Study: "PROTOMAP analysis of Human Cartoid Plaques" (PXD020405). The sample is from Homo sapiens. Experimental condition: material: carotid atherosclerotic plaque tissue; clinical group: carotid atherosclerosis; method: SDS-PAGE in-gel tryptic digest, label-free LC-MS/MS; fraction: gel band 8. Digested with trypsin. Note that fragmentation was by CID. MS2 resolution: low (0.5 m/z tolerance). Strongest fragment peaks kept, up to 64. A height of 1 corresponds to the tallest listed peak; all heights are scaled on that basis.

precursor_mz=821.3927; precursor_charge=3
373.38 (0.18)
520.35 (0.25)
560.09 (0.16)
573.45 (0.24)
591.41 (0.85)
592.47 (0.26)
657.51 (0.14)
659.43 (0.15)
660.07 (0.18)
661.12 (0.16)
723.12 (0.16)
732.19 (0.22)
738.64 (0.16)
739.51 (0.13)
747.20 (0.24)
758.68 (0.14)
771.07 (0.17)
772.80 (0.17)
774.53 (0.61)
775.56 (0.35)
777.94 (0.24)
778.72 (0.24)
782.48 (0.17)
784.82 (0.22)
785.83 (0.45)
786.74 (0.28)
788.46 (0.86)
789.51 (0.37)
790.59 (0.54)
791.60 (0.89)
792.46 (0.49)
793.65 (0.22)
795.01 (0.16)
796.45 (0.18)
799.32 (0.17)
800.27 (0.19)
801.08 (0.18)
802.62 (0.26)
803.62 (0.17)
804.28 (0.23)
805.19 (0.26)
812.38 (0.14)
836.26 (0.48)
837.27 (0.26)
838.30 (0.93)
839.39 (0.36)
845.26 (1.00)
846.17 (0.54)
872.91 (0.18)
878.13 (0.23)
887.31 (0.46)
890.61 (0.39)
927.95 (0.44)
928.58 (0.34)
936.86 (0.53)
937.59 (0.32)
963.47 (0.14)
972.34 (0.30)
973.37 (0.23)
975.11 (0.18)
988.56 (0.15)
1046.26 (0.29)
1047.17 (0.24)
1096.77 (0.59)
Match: RQE[Methyl]C[Carbamidomethyl]SIPVC[Carbamidomethyl]GQDQVTVAM[Oxidation]TPR, very weak; or R[Methyl]QEC[Carbamidomethyl]SIPVC[Carbamidomethyl]GQDQVTVAM[Oxidation]TPR, very weak; or RQEC[Carbamidomethyl]SIPVC[Carbamidomethyl]GQD[Methyl]QVTVAM[Oxidation]TPR, very weak
Localization is not certain.
Precursor neutral mass: 2461.156 Da
Fragment annotation (first sequence): 373.38 is y3, 520.35 is y4, 591.41 is y5, 791.60 is y7, 890.61 is y8, 660.07 is y12^2+, 838.30 is y15^2+, 788.46 is b6, 723.12 is b12^2+, 887.31 is b15^2+, 936.86 is b16^2+, 972.34 is b17^2+, 878.13 is b15-H2O^2+, 592.47 is y5 isotope, 792.46 is y7 isotope